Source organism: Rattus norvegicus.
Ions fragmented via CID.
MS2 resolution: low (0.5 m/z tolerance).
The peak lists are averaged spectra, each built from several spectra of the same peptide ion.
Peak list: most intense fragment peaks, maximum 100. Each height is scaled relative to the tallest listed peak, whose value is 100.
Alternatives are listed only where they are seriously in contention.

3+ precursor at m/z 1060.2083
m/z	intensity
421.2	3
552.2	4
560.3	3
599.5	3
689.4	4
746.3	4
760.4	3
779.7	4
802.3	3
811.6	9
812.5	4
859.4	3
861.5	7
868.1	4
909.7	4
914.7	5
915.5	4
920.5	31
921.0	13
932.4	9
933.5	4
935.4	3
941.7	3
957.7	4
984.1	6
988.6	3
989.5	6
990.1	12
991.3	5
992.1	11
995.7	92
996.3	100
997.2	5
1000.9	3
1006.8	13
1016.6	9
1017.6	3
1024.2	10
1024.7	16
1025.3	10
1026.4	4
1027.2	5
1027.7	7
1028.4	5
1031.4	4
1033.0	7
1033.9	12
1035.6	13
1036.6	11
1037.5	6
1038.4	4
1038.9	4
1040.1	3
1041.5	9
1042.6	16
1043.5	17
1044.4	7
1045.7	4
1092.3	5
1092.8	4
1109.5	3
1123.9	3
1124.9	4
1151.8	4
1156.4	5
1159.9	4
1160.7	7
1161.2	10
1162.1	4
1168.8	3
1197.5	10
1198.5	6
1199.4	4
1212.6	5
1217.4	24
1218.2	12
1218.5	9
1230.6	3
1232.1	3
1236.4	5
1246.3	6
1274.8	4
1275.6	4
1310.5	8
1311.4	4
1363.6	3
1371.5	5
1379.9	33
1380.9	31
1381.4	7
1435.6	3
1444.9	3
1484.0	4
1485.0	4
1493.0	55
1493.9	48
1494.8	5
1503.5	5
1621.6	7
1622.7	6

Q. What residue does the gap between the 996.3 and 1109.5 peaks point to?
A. Here the gap is 113.2, a match for leucine or isoleucine (L/I) with its residue mass of 113.1.

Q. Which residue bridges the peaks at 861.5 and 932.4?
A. Gap: 70.9 | Match: alanine (A) | Residue mass: 71.0

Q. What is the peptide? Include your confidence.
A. GHPEPLDLHLGMFLPTLLHQATAEQQER
Confidence: 99%

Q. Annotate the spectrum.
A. 560.3 = y4, 689.4 = y5, 760.4 = y6, 861.5 = y7, 932.4 = y8, 1197.5 = y10, 811.6 = y14 2+, 941.7 = y16 2+, 1006.8 = y17 2+, 1035.6 = y18 2+, 1160.7 = y20 2+, 1217.4 = y21 2+, 1274.8 = y22 2+, 1379.9 = y24 2+, 920.5 = y24 3+, 1493.0 = y26 2+, 995.7 = y26 3+, 1041.5 = y27 3+, 421.2 = b4, 746.3 = b7, 859.4 = b8, 996.3 = b9, 1109.5 = b10, 1042.6 = y9-H2O, 1043.5 = y9-NH3, 1310.5 = y11 or b24 2+, 933.5 = y8 13C, 997.2 = b9 13C, 1044.4 = y9-NH3 13C, 1198.5 = y10 13C

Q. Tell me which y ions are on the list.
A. y4, y5, y6, y7, y8, y10, y14, y16, y17, y18, y20, y21, y22, y24, y26 and y27.

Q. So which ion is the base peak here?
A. Ion: b9. m/z: 996.3. Corresponds to the first 9 residues (GHPEPLDLH), charge 1+.